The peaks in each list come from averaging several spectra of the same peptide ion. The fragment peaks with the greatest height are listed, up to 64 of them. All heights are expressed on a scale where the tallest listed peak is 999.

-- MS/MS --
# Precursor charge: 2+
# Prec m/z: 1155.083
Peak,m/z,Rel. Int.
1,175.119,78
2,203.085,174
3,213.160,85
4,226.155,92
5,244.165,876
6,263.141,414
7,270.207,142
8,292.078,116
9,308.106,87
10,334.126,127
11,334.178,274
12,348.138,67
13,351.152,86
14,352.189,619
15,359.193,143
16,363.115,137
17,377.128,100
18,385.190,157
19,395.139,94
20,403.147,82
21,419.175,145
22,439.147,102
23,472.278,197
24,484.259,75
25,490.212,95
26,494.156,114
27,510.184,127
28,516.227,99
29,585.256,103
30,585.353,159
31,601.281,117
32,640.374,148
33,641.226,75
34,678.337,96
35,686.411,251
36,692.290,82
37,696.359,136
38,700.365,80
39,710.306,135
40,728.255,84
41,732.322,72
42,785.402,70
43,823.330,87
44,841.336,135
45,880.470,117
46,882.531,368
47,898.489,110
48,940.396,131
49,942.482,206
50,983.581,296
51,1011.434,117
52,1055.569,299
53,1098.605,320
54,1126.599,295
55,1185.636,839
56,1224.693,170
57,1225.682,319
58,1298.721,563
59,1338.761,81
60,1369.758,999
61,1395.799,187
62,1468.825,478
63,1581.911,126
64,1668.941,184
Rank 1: MAMC[Carbamidomethyl]FSLVALSDTPVTILDPK - very high
PTMs: carbamidomethylation on C4; Calculated mass: 2308.1517 Da; Backbone bonds with an ion: 16 of 20; Order not fixed by the main ion series: M1-A2, P14-V15, T16-I17, P20-K21
Peaks accounted for:
203.085  b2
213.160  internal-LV
226.155  y2-H2O
244.165  y2
292.078  internal-MC[Carbamidomethyl]
308.106  internal-C[Carbamidomethyl]F
334.126  b3
359.193  y3
363.115  internal-AMC[Carbamidomethyl]
377.128  internal-C[Carbamidomethyl]FS-H2O
395.139  internal-C[Carbamidomethyl]FS
439.147  internal-MC[Carbamidomethyl]F
472.278  y4
494.156  b4
510.184  internal-AMC[Carbamidomethyl]F
641.226  b5
686.411  y6
728.255  b6
823.330  b7-H2O
841.336  b7
882.531  y8
983.581  y9
1098.605  y10
1185.636  y11
1298.721  y12
1369.758  y13
1468.825  y14
1581.911  y15
1668.941  y16

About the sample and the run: The sample originates from Escherichia coli. Fragmentation used: HCD.